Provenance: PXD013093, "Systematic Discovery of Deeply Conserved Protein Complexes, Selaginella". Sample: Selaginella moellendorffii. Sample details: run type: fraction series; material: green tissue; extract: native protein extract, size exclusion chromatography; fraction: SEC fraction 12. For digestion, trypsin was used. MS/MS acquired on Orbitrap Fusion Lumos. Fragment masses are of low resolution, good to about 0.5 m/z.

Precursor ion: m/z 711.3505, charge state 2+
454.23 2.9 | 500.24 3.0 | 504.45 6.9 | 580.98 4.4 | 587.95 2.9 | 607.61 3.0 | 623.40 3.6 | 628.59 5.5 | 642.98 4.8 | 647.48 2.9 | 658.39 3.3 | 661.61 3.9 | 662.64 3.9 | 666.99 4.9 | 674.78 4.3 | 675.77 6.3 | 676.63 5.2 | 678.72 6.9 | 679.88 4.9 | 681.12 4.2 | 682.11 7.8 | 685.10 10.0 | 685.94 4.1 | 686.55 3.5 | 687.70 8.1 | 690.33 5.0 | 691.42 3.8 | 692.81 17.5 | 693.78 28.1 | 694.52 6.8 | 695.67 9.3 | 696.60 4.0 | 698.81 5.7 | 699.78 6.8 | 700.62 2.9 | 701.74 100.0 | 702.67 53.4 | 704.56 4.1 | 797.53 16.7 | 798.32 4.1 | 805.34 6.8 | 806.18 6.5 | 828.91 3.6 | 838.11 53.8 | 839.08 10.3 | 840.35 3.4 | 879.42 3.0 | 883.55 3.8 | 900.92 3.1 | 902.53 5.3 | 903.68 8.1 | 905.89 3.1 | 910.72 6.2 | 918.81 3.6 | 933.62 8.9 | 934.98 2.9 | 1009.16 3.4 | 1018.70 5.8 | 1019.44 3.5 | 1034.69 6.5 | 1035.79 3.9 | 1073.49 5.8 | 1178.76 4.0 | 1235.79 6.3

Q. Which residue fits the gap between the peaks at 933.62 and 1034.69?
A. The spacing comes out at 101.07. That corresponds to threonine (T), residue mass 101.05.

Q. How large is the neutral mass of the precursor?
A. It is 1420.686 Da, since (m/z − 1.00728) × 2 gives that value.

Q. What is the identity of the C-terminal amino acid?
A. K, lysine.

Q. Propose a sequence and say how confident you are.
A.
* WGGSTQTTVEEVK 98%

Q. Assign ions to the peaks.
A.
504.45 → y4
686.55 → y6-H2O
704.56 → y6
933.62 → y8
1034.69 → y9
1035.79 → y9 M+1
1178.76 → y11
1235.79 → y12

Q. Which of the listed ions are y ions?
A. y4, y6, y8, y9, y11 and y12.

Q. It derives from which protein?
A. MI domain-containing protein (SELMODRAFT_88306, D8R8Z6), residues 202 to 214; number of other genes with the same peptide: 1.

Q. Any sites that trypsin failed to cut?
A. Zero.